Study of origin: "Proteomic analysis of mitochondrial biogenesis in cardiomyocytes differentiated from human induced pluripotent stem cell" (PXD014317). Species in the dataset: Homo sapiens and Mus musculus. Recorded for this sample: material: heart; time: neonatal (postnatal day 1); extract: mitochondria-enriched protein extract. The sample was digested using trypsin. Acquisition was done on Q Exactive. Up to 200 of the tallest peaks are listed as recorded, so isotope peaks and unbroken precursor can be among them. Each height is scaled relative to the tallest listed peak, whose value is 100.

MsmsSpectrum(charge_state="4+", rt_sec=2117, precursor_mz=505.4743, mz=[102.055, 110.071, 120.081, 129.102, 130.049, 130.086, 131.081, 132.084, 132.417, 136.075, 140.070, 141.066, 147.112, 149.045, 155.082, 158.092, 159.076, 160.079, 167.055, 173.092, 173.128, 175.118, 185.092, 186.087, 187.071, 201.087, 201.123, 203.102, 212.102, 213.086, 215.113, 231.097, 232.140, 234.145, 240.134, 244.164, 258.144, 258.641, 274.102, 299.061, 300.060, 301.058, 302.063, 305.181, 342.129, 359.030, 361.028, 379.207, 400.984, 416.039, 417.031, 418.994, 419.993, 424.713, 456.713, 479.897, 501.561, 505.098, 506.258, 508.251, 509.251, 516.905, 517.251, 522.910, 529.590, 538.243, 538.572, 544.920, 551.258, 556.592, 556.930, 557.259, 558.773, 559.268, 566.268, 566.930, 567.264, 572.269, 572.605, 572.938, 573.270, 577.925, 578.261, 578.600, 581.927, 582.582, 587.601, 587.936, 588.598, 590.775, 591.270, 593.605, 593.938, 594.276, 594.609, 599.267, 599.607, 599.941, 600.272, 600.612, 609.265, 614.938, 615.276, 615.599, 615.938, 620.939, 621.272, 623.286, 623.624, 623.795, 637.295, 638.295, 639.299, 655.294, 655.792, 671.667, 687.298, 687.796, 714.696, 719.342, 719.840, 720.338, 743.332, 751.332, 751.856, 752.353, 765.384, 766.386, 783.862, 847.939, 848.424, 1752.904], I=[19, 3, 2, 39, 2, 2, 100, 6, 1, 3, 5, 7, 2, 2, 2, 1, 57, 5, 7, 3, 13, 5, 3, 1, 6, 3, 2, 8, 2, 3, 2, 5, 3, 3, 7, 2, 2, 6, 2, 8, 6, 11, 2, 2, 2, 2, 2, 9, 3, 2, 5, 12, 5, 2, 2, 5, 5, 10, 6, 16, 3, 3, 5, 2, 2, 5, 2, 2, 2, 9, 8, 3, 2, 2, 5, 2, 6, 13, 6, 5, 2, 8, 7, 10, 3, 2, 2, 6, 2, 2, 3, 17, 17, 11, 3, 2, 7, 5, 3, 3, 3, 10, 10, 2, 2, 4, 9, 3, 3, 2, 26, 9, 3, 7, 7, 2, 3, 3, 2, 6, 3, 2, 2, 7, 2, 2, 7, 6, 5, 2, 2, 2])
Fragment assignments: 175.12: y1, 232.14: y2, 379.21: y3, 508.25: y4, 637.30: y5, 765.38: y6, 456.71: y7++, 687.30: y11++, 751.33: y12++, 577.93: y14+++, 620.94: y15+++, 159.08: b2, 158.09: y1-NH3, 215.11: y2-NH3, 848.42: y7-CH4SO, 424.71: y7-CH4SO++, 655.29: y11-CH4SO++, 719.34: y12-CH4SO++, 141.07: b2-H2O, 131.08: a2, 102.06: imm E, 120.08: imm F, 132.08: a2 isotope, 160.08: b2 isotope, 509.25: y4 isotope, 578.26: y14+++ isotope, 578.60: y14+++ 2nd isotope, 621.27: y15+++ isotope, 638.30: y5 isotope, 639.30: y5 2nd isotope, 655.79: y11-CH4SO++ isotope, 687.80: y11++ isotope, 719.84: y12-CH4SO++ isotope, 720.34: y12-CH4SO++ 2nd isotope, 766.39: y6 isotope
Candidate peptides:
  SAETEKEM(+15.99)ANM(+15.99)KEEFGR: very strong, 99%
Modifications: oxidation on M8 and oxidation on M11
Elemental formula: C81H131N23O33S2
Theoretical neutral mass: 2017.8721 Da
Error: -2.0 ppm
Share of listed intensity explained: 45%
Cleavages seen: 11 of 16
Source protein: Myosin-6 (Myh6, Q02566)
Residues whose order the peaks leave open: S1-A2, T4-E5, E7-N10